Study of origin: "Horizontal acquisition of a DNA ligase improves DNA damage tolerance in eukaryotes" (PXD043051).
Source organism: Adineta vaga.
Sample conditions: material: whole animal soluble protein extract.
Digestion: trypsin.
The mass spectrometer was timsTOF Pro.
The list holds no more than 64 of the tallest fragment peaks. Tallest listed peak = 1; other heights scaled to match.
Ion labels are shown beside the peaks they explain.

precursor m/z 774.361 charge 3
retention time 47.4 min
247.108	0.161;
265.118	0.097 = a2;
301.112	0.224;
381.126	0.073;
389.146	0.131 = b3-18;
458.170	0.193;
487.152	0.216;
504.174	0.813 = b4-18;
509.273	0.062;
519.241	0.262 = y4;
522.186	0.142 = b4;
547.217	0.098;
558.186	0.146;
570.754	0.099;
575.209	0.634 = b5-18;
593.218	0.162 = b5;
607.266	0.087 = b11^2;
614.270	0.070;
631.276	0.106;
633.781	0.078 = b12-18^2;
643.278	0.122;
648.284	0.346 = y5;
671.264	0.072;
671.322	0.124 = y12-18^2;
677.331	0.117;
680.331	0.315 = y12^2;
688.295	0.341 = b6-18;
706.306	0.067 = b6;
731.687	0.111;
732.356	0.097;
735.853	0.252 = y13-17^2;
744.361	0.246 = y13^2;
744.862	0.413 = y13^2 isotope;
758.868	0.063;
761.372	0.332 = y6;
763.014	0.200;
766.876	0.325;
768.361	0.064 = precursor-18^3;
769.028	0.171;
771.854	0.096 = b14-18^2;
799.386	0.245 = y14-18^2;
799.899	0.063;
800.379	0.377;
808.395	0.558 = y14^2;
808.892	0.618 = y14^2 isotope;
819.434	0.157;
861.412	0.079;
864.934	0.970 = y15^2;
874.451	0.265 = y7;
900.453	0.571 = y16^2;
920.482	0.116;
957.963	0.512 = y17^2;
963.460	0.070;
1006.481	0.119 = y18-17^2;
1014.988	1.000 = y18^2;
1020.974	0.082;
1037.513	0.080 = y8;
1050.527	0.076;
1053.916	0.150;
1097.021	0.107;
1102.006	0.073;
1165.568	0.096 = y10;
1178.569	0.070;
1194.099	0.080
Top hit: EYNDALQQGHGAYLLEQDEK, probability 0.99
Mods: none
Chemical formula: C100H149N27O37
Intensity explained: 70%
Backbone bonds with an ion: 14 of 19
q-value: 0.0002
Precursor neutral mass: 2320.061 Da